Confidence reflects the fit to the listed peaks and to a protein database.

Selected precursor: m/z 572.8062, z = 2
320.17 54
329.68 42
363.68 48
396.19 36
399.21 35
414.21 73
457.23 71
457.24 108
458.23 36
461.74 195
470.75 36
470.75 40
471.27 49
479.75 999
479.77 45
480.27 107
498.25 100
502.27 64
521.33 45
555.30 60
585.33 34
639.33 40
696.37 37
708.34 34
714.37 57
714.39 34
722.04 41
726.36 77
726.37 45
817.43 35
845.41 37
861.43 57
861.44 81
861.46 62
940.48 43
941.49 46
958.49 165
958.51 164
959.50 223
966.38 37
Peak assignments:
457.24 → y4
585.33 → y5
714.37 → y6
861.44 → y7
958.49 → y8
479.75 → y8++
696.37 → y6-H2O
940.48 → y8-H2O
941.49 → y8-NH3
470.75 → y8-H2O++
498.25 → b9-H2O++
502.27 → PFEK internal
639.33 → PFEKH internal
726.36 → PFEKHS internal
Call: SVPFEKHSTL
Confidence in the match: almost certain
Modifications: none | Calculated monoisotopic mass: 1143.5924 Da | Precursor mass error: +4.7 ppm | Explained intensity: 53% | Backbone bonds with an ion: 5 of 9 | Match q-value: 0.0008 | Protein match: 6-phosphogluconolactonase (Pgls, Q9CQ60) | Species: Mus musculus

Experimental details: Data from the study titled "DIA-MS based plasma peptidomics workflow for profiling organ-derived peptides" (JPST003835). The sample was prepared from Mus musculus. The study builds a DIA-MS peptidomics workflow for mouse plasma, using organ-derived peptides to make empirical spectral libraries. Peptide extracts from plasma and eleven organs were acquired by DDA and DIA, used to build libraries, and then applied to plasma DIA data. Experimental condition: material: liver; extract: endogenous peptide extract. Peptides analyzed as is, no protease digest. Instrument used: timsTOF HT.